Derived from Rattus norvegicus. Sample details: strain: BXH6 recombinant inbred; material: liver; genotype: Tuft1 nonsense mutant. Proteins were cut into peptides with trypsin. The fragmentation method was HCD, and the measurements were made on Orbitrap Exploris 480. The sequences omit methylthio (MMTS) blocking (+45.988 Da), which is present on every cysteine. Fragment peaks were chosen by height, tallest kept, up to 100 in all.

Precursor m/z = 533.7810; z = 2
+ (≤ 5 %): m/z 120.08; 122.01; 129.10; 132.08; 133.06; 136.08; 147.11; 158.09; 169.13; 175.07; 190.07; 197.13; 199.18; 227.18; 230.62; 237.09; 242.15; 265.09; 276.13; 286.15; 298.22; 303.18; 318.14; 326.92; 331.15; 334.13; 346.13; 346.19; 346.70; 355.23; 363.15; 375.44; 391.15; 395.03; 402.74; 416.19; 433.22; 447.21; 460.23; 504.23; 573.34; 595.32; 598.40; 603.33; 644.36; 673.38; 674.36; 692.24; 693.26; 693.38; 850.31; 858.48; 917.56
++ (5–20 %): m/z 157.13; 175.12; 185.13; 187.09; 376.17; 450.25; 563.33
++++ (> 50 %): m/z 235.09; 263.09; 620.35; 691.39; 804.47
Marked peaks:
175.12	y1
303.18	y2
450.25	y3
563.33	y4
620.35	y5
691.39	y6
804.47	y7
402.74	y7 2+
917.56	y8
263.09	b2
376.17	b3
447.21	b4
504.23	b5
158.09	y1-NH3
286.15	y2-NH3
433.22	y3-NH3
603.33	y5-NH3
674.36	y6-NH3
122.01	a1
235.09	a2
157.13	internal LA-CO
185.13	internal LA
199.18	internal LL-CO
227.18	internal LL
242.15	internal LAG
276.13	internal FQ
355.23	internal LLAG
120.08	immonium F
Potential peptides:
1. CLLAGLFQR (99%)
Elemental formula: C47H79N13O11S2 | Species: Rattus norvegicus | Precursor neutral mass: 1065.547 Da | Order not shown by the fragments: none